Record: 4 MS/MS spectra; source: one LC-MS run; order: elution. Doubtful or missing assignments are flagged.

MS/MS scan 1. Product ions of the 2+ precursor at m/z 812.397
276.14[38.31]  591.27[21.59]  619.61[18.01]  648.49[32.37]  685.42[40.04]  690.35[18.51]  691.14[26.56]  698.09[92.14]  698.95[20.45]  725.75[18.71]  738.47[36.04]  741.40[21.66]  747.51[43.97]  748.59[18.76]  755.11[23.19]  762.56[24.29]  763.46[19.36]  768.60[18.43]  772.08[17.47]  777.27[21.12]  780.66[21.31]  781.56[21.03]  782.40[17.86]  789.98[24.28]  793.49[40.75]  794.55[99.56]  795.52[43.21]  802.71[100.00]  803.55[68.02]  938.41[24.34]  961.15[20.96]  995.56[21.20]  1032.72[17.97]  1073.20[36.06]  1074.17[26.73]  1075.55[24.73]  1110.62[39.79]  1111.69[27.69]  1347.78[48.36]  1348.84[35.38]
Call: VEVGKDQEFTVDTR isolated at M+1
Match confidence: likely
Assigned peaks:
m/z 802.71: prec-H2O++
m/z 698.09: y12++
m/z 1347.78: b12
m/z 1110.62: y9
m/z 276.14: y2
m/z 738.47: y6
m/z 1348.84: b12 13C
m/z 648.49: y11++
m/z 1111.69: y9 13C
m/z 762.56: y13++
m/z 591.27: y5
m/z 995.56: y8
m/z 1032.72: b9

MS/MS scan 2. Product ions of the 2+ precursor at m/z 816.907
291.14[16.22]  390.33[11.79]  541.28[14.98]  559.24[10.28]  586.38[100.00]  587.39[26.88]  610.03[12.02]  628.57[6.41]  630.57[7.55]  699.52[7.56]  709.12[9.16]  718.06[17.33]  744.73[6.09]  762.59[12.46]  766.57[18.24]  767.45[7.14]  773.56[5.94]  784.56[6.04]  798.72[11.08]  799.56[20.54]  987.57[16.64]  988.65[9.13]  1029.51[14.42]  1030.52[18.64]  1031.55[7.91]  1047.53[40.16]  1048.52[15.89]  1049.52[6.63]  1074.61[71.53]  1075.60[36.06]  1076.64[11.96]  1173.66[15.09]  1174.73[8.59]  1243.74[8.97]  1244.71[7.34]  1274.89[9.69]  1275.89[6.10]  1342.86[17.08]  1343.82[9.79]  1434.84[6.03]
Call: TPC[Carbamidomethyl]TVSC[Propionamide]NIPVVSGK
Match confidence: likely
Assigned peaks:
m/z 586.38: y6
m/z 1074.61: y10
m/z 1047.53: b9
m/z 1075.60: y10 13C
m/z 1030.52: b9-NH3
m/z 766.57: y14++
m/z 718.06: y13++
m/z 987.57: y9
m/z 291.14: y3
m/z 1048.52: b9 13C
m/z 1173.66: y11
m/z 541.28: b5-H2O
m/z 1029.51: b9-H2O
m/z 390.33: y4
m/z 559.24: b5
m/z 1274.89: y12
m/z 709.12: y13-H2O++
m/z 988.65: y9 13C
m/z 1243.74: b11
m/z 1174.73: y11 13C
m/z 1031.55: b9-NH3 13C
m/z 699.52: y7
m/z 1244.71: b11 13C
m/z 1275.89: y12 13C
m/z 1434.84: y13

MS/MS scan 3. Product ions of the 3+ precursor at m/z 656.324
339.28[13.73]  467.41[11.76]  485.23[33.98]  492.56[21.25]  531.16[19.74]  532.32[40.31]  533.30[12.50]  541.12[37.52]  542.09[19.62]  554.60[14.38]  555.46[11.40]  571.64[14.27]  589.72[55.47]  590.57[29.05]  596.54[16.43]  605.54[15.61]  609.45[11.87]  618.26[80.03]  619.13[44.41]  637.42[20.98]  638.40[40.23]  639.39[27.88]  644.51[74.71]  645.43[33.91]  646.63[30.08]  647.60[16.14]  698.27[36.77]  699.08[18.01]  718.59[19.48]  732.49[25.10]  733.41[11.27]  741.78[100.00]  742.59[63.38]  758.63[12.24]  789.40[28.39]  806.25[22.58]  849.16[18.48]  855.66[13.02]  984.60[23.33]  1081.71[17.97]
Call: EQVQSC[Carbamidomethyl]GPPPELLN[Deamidated]GNVK
Match confidence: very likely
Alternatives: EQVQSC[Carbamidomethyl]GPPPELLNGN[Deamidated]VK, long shot
Too few site-determining ions to place the modification firmly.
Assigned peaks for the leading candidate:
m/z 741.78: y14++
m/z 618.26: y12++
m/z 589.72: y11++
m/z 532.32: y5
m/z 541.12: b10++ or y10++
m/z 698.27: y13++
m/z 485.23: b4
m/z 645.43: y6
m/z 789.40: b7
m/z 732.49: b6
m/z 984.60: y9
m/z 806.25: y15++
m/z 718.59: b13++
m/z 1081.71: y10
m/z 596.54: b11-H2O++
m/z 605.54: b11++
m/z 339.28: b3-H2O
m/z 855.66: y16++
m/z 533.30: y5 13C
m/z 758.63: y7
m/z 609.45: y12-H2O++
m/z 733.41: b6 13C

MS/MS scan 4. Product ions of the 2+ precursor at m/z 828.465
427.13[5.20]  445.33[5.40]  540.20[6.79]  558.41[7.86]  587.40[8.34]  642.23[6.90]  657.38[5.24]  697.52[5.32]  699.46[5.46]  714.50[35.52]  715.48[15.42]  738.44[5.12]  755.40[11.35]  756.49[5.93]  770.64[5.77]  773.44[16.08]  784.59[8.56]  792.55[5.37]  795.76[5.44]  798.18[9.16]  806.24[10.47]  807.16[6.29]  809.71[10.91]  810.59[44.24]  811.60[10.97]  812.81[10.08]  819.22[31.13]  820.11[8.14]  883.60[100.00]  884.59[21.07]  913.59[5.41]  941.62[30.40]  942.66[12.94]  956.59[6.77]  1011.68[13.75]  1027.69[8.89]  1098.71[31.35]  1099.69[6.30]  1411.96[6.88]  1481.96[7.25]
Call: SRGTLLALEGPGLSQR isolated at M+1
Match confidence: very likely
Assigned peaks:
m/z 714.50: y7
m/z 819.22: prec-H2O++
m/z 941.62: b9
m/z 715.48: y7 13C
m/z 942.66: b9 13C
m/z 1027.69: y10
m/z 784.59: y15++ or a8
m/z 1411.96: y14
m/z 956.59: y9
m/z 699.46: b7
m/z 913.59: a9
m/z 657.38: y6

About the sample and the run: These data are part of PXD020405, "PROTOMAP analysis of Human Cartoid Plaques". The sample was sourced from Homo sapiens. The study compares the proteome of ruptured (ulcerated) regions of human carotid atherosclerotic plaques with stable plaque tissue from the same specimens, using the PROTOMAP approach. Sample conditions: material: carotid atherosclerotic plaque tissue; clinical group: carotid atherosclerosis; method: SDS-PAGE in-gel tryptic digest, label-free LC-MS/MS; fraction: gel band 2. The protein sample was treated with trypsin for digestion. The fragments were produced by CID. Fragment m/z values are accurate only to about 0.5.